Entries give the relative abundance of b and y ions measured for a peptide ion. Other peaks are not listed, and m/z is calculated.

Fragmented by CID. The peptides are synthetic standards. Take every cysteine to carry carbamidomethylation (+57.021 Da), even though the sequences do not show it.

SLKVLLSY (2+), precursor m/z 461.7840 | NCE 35
182.081  0.63 = y1 / 201.123  0.27 = b2 / 269.113  0.90 = y2 / 327.731  0.02 = b6^2
329.218  0.09 = b3 / 371.247  0.17 = b7^2 / 382.197  0.46 = y3 / 418.268  0.02 = y7^2
428.287  0.08 = b4 / 495.281  0.06 = y4 / 541.371  0.60 = b5 / 594.350  0.20 = y5
654.455  1.00 = b6 / 722.445  0.78 = y6 / 741.487  0.95 = b7

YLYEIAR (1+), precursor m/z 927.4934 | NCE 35
277.155  0.21 = b2 / 359.240  0.71 = y3 / 440.218  0.33 = b3 / 488.283  0.12 = y4
569.261  1.00 = b4 / 651.346  0.13 = y5 / 682.345  0.19 = b5 / 753.382  0.15 = b6
764.430  0.14 = y6

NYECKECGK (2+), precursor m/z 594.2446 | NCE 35
204.134  0.06 = y2 / 278.114  0.24 = b2 / 311.155  0.01 = y5^2 / 348.145  0.02 = b5^2
364.165  0.34 = y3 / 391.170  0.11 = y6^2 / 407.156  0.24 = b3 / 412.666  0.02 = b6^2
455.691  0.12 = y7^2 / 492.681  0.04 = b7^2 / 493.208  0.33 = y4 / 521.192  0.09 = b8^2
537.223  0.81 = y8^2 / 567.187  0.37 = b4 / 621.302  0.18 = y5 / 695.282  0.07 = b5
781.333  0.79 = y6 / 824.324  0.20 = b6 / 910.376  1.00 = y7 / 984.355  0.10 = b7
1041.376  0.09 = b8 / 1073.439  0.02 = y8

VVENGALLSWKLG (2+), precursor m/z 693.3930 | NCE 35
317.218  0.16 = y3 / 328.187  0.01 = b3 / 408.753  0.01 = y7^2 / 442.230  0.11 = b4
472.782  0.01 = y9^2 / 499.251  0.03 = b5 / 503.298  0.14 = y4 / 529.803  0.03 = y10^2
570.288  0.22 = b6 / 590.330  0.51 = y5 / 594.325  0.06 = y11^2 / 599.335  0.97 = b11^2
643.859  0.12 = y12^2 / 655.877  1.00 = b12^2 / 683.372  0.18 = b7 / 703.414  0.10 = y6
796.456  0.54 = b8 / 816.498  0.11 = y7 / 883.488  0.24 = b9 / 887.535  0.09 = y8
944.556  0.25 = y9 / 1069.568  0.26 = b10 / 1197.663  0.71 = b11

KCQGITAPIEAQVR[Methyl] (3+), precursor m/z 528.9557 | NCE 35
189.135  0.03 = y1 / 288.203  0.06 = y2 / 308.674  0.01 = y5^2 / 344.676  0.04 = b6^2
380.195  0.13 = b7^2 / 413.743  1.00 = y7^2 / 416.262  0.08 = y3 / 417.191  0.02 = b3
428.721  0.10 = b8^2 / 449.261  0.11 = y8^2 / 474.213  0.01 = b4 / 485.263  0.16 = b9^2
487.299  0.13 = y4 / 499.785  0.06 = y9^2 / 549.784  0.12 = b10^2 / 556.327  0.09 = y10^2
585.303  0.10 = b11^2 / 587.297  0.07 = b5 / 616.341  0.16 = y5 / 649.332  0.11 = b12^2
688.345  0.09 = b6 / 698.866  0.10 = b13^2 / 729.425  0.06 = y6 / 759.382  0.39 = b7
826.478  0.28 = y7 / 897.515  0.02 = y8 / 969.519  0.02 = b9

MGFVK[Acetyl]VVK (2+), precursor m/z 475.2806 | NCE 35
147.113  0.07 = y1 / 189.069  0.16 = b2 / 246.181  0.07 = y2 / 307.715  0.04 = y5^2
336.138  0.31 = b3 / 345.250  0.12 = y3 / 381.250  0.37 = y6^2 / 409.760  0.02 = y7^2
435.206  0.11 = b4 / 515.355  0.44 = y4 / 605.312  0.08 = b5 / 614.424  0.53 = y5
704.380  0.14 = b6 / 761.492  0.49 = y6 / 803.448  0.31 = b7 / 818.513  1.00 = y7

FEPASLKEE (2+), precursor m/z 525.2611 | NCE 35
259.645  0.02 = y4^2 / 277.118  0.36 = b2 / 387.206  0.94 = y7^2 / 405.198  0.03 = y3
445.208  0.02 = b4 / 451.727  0.02 = y8^2 / 605.314  0.06 = y5 / 645.324  0.02 = b6
676.351  0.03 = y6 / 773.404  1.00 = y7 / 902.447  0.03 = y8

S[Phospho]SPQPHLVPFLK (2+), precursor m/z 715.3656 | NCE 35
260.197  0.04 = y2 / 352.090  0.02 = b3 / 407.265  0.03 = y3 / 475.795  0.10 = y8^2
480.149  0.03 = b4 / 504.318  0.75 = y4 / 539.824  0.05 = y9^2 / 585.771  0.03 = b10^2
588.350  1.00 = y10^2 / 603.386  0.14 = y5 / 631.866  0.75 = y11^2 / 642.313  0.14 = b11^2
827.345  0.07 = b7 / 853.529  0.05 = y7 / 926.413  0.32 = b8 / 950.582  0.60 = y8
1078.641  0.52 = y9 / 1170.534  0.01 = b10 / 1175.693  0.02 = y10 / 1283.618  0.06 = b11

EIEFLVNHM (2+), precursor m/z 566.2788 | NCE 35
243.134  0.08 = b2 / 287.117  0.04 = y2 / 372.177  0.06 = b3 / 380.694  0.05 = y6^2
401.160  0.68 = y3 / 445.215  0.06 = y7^2 / 491.753  0.13 = b8^2 / 500.229  1.00 = y4
501.758  0.32 = y8^2 / 519.245  0.05 = b4 / 613.313  0.53 = y5 / 632.329  0.12 = b5
731.397  0.08 = b6 / 760.381  0.29 = y6 / 889.424  0.21 = y7 / 982.499  0.06 = b8

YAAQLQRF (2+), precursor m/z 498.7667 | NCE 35
166.086  0.08 = y1 / 235.108  0.62 = b2 / 306.145  0.20 = b3 / 322.187  0.44 = y2
346.198  0.02 = y5^2 / 381.716  0.29 = y6^2 / 416.227  0.70 = b7^2 / 417.235  0.23 = y7^2
434.203  0.25 = b4 / 450.246  0.57 = y3 / 547.287  0.26 = b5 / 563.330  0.61 = y4
675.346  0.19 = b6 / 691.389  0.38 = y5 / 762.426  1.00 = y6 / 831.447  0.11 = b7
833.463  0.09 = y7

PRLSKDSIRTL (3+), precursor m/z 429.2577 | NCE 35
132.102  0.07 = y1 / 227.642  0.07 = b4^2 / 233.150  0.07 = y2 / 254.161  0.36 = b2
291.690  0.07 = b5^2 / 295.187  0.07 = y5^2 / 349.203  1.00 = b6^2 / 352.701  0.14 = y6^2
367.245  0.36 = b3 / 389.251  0.39 = y3 / 392.719  0.36 = b7^2 / 454.277  0.68 = b4
460.264  0.07 = y8^2 / 502.335  0.50 = y4 / 516.806  0.11 = y9^2 / 527.312  0.07 = b9^2
577.836  0.25 = b10^2 / 582.372  0.50 = b5 / 589.367  1.00 = y5 / 697.399  0.04 = b6
704.394  0.93 = y6